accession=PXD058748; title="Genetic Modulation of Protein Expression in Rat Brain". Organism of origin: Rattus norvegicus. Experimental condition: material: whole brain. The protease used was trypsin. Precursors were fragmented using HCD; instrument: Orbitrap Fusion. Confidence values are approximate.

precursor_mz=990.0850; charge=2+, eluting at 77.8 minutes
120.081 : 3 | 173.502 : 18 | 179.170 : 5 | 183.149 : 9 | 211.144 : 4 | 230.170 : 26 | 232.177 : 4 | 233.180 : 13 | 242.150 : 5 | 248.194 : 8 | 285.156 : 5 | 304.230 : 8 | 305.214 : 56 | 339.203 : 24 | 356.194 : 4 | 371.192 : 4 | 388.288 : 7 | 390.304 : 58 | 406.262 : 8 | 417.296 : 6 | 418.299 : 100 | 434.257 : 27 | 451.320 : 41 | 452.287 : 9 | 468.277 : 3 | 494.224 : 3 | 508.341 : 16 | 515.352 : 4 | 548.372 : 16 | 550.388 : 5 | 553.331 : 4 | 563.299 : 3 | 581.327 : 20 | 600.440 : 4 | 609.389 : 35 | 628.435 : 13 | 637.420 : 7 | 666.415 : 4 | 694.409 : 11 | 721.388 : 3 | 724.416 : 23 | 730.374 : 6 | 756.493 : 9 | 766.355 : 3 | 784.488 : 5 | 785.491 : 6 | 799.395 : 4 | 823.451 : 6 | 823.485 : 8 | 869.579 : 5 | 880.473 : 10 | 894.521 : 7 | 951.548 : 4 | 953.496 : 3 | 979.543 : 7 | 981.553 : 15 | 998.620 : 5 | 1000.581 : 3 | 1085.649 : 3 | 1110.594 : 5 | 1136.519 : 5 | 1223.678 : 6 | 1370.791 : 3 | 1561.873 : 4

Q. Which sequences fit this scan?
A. (+304.21)-LPIQLESAVDTGK(+304.21)
Match confidence: confident

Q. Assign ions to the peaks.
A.
- 418.299: b1
- 390.304: a1
- 305.214: cleaved tag
- 451.320: y1
- 609.389: y3
- 339.203: int(PIQ)
- 724.416: y4
- 508.341: y2
- 981.553: y7
- 628.435: b3
- 183.149: int(PI-CO)
- 756.493: b4
- 452.287: int(PIQL)
- 823.485: y5
- 894.521: y6
- 1223.678: y9
- 998.620: b6
- 1110.594: y8
- 869.579: b5
- 242.150: int(IQ)
- 371.192: int(QLE)
- 515.352: b2
- 211.144: int(PI)
- 1561.873: y12
- 600.440: a3
- 1085.649: b7
- 1370.791: b10
Further peaks fit a co-eluting peptide: (+304.21)-EFIEGVSQFSVK(+304.21)/2 at m/z 989.56, with y2 550.388, b2 581.327, y3 637.420, b3 694.409, y4 784.488, b4 823.451, b5 880.473, b6 979.543